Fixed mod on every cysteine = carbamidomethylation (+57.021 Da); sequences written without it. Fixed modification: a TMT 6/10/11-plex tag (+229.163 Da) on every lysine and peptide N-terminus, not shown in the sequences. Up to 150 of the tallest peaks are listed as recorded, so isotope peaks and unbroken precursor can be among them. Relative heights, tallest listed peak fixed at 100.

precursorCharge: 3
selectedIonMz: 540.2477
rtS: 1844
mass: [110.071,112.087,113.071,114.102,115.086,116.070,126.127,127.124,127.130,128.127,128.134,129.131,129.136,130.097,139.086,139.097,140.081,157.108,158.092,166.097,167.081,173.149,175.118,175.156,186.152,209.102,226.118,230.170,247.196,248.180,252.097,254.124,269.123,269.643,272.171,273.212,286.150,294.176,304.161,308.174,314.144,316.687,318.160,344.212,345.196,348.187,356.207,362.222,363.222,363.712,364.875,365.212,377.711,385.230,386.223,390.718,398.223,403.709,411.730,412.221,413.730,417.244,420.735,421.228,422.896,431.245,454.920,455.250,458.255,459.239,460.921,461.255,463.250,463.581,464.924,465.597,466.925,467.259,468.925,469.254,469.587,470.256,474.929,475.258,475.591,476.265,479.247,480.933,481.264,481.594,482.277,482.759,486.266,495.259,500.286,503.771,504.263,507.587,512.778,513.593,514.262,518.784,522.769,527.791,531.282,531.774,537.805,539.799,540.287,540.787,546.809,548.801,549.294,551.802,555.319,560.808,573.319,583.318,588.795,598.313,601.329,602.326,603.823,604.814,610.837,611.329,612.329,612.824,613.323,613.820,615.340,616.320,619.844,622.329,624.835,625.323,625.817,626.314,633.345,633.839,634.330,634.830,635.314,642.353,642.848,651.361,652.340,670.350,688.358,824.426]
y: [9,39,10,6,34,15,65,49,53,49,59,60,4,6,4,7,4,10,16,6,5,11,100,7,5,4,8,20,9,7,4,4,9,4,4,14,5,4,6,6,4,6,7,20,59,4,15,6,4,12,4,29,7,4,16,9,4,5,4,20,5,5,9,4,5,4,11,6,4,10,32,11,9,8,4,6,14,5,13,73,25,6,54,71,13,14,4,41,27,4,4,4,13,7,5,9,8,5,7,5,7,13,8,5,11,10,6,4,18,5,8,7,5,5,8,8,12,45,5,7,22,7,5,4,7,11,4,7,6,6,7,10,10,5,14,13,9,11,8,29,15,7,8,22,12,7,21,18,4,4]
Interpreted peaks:
  175.118 y1 +R
  304.161 y2 +E
  417.244 y3 +L
  345.196 b1 +D
  459.239 b2 +N
  615.340 b3 +R
  308.174 b3^2+
  386.223 b4^2+ +R
  157.108 y1-H2O
  158.092 y1-NH3
  286.150 y2-H2O
  486.266 y4-H3PO4
  583.318 y5-H3PO4
  598.313 b3-NH3
  377.711 b4-NH3^2+
  420.735 b5-H3PO4^2+
  431.245 a2
  507.587 prec-H3PO4^3+
  112.087 imm(R-NH3)
  230.170 whole tag
  126.127 tag reporter
  127.124 tag reporter
  127.130 tag reporter
  128.127 tag reporter
  128.134 tag reporter
  129.131 tag reporter
  129.136 tag reporter
Peptide: DNRRS(ph)PS(ph)LER 99%
Molecular formula: C56[13C]4H106N21[15N]O26P2; Calculated mass: 1617.7228 Da; Cleavages seen: 7 of 9; Organism: Homo sapiens; Observed mass: 1617.721 Da

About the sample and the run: Source species: Homo sapiens. The sample: material: biliary tract cancer cells; strain: KKU-100; time: 15 min; extract: Fe(III)-IMAC phosphopeptide enrichment. Proteins were subjected to digestion with trypsin. Note that the instrument was Q Exactive.